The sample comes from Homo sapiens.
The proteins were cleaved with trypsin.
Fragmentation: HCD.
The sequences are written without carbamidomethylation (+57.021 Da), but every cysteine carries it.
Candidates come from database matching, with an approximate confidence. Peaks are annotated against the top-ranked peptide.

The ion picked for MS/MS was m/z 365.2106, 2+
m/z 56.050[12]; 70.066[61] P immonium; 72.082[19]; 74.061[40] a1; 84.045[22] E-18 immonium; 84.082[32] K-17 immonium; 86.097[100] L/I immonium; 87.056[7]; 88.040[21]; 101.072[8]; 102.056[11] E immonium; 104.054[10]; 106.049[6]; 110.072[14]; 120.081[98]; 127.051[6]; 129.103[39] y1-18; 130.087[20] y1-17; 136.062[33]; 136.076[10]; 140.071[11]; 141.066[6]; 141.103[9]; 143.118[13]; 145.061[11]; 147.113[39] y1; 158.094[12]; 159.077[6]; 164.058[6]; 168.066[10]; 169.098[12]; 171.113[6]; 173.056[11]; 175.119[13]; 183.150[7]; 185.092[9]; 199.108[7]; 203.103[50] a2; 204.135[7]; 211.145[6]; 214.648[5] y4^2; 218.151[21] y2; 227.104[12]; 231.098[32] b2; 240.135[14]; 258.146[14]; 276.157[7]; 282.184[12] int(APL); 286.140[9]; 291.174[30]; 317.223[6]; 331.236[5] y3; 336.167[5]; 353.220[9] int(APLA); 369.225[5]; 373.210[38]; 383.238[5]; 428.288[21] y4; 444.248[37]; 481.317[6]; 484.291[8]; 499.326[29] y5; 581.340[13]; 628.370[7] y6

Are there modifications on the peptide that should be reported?
Negative.

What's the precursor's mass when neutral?
By the relation M = (m/z − 1.00728) × 2, M is 728.407 Da.

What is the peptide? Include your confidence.
* TEAPLAK [near certain]

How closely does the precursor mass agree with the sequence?
The expected m/z is 365.2107, making the error -0.3 ppm.

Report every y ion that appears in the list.
y1, y2, y3, y4, y5 and y6.

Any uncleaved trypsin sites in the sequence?
No missed cleavages.

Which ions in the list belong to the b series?
b2.